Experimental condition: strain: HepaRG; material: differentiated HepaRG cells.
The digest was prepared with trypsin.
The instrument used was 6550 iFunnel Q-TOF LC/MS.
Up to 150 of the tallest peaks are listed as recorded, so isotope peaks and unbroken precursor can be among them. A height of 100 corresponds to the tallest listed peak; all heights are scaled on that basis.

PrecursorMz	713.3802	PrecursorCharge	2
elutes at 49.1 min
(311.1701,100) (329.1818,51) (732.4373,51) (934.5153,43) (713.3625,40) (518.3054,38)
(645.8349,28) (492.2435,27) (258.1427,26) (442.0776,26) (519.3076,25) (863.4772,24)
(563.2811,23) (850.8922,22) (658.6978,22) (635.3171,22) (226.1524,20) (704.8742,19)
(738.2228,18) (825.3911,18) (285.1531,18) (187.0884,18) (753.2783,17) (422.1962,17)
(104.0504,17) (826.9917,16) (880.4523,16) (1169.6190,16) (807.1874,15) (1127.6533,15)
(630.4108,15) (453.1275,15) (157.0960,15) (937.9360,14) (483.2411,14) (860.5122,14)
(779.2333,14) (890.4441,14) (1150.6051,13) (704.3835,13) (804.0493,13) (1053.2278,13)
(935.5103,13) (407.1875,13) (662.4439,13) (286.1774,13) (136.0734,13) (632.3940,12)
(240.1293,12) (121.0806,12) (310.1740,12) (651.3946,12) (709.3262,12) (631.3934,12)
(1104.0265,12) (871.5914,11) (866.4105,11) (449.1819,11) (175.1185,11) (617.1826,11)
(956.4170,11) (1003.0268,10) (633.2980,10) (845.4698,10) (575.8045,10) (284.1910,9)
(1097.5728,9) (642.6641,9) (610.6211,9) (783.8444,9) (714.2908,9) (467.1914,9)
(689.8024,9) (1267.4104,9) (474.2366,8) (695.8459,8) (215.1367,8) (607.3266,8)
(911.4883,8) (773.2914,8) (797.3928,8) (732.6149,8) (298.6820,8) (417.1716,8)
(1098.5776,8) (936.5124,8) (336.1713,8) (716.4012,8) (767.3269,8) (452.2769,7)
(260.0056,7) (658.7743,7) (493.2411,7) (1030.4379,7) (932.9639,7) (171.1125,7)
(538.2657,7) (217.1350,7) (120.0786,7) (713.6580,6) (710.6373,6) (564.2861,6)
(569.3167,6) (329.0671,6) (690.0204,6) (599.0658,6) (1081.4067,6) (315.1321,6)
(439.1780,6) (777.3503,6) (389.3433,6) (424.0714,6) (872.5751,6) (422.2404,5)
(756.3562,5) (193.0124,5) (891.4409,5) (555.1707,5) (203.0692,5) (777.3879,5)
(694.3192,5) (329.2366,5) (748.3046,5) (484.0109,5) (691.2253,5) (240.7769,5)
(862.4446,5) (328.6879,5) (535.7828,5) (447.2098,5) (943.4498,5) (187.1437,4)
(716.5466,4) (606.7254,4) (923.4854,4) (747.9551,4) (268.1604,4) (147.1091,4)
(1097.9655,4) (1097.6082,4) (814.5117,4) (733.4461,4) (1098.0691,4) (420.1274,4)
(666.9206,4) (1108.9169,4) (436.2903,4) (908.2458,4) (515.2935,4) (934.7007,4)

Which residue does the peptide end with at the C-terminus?
Arginine, R.

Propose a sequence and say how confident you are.
(+43.01)-LTAYAMTIPFVR (strong, 90%)

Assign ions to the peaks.
175.1185: y1, 518.3054: y4, 631.3934: y5, 732.4373: y6, 863.4772: y7, 934.5153: y8, 1097.5728: y9, 157.0960: b1, 258.1427: b2, 329.1818: b3, 492.2435: b4, 563.2811: b5, 694.3192: b6, 845.4698: y7-H2O, 1150.6051: y10-H2O, 575.8045: y10-H2O²⁺, 240.1293: b2-H2O, 311.1701: b3-H2O, 474.2366: b4-H2O, 777.3503: b7-H2O, 890.4441: b8-H2O, 704.8742: precursor-NH3²⁺, 467.1914: internal YAMT, 104.0504: imm M, 120.0786: imm F, 136.0734: imm Y, 519.3076: y4 M+1, 564.2861: b5 M+1, 733.4461: y6 M+1, 891.4409: b8-H2O M+1, 935.5103: y8 M+1, 936.5124: y8 M+2

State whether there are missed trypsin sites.
Missed cleavages: none.

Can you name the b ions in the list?
b1, b2, b3, b4, b5 and b6.

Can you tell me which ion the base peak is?
m/z 311.1701 corresponds to b3-H2O, i.e. the first 3 residues (LTA), charge 1+ after loss of water.